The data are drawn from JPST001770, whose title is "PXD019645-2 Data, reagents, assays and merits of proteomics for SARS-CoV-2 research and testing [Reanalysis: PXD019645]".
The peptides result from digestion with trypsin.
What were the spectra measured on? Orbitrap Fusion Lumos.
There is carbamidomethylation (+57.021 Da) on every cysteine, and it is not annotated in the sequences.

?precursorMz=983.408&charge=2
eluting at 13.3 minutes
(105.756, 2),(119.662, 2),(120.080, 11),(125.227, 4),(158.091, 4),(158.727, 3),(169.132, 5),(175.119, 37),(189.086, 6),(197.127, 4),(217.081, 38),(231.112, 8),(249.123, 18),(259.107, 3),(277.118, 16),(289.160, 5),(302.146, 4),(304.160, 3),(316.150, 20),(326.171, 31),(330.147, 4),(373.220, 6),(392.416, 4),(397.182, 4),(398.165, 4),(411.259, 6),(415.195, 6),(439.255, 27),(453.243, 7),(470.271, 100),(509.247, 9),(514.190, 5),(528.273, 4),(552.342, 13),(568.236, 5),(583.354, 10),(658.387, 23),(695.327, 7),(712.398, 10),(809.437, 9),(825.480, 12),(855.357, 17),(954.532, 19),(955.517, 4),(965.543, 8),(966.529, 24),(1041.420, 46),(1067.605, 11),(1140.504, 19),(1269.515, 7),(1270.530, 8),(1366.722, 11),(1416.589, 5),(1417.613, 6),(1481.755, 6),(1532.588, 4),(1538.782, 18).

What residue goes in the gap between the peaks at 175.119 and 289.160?
The observed gap, 114.041, agrees with the residue mass of asparagine (N), 114.043.

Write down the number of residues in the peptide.
Peptide length = 16 residues.

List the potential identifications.
- EFASDFEVGECWGYNR (prob. 99%)

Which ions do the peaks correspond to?
immonium F 120.080 | y(1)-NH3 158.091 | y(1) 175.119 | a(2) 249.123 | b(2)-H2O 259.107 | b(2) 277.118 | y(2) 289.160 | b(3)-H2O 330.147 | y(4) 509.247 | y(5) 695.327 | y(6) 855.357 | y(8) 1041.420 | y(9) 1140.504 | y(10) 1269.515 | y(11) 1416.589

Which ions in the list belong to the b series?
b2.

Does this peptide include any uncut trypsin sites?
No missed cleavages.

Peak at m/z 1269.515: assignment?
Identity of m/z 1269.515: y(10) - the last 10 residues (EVGECWGYNR), charge 1+.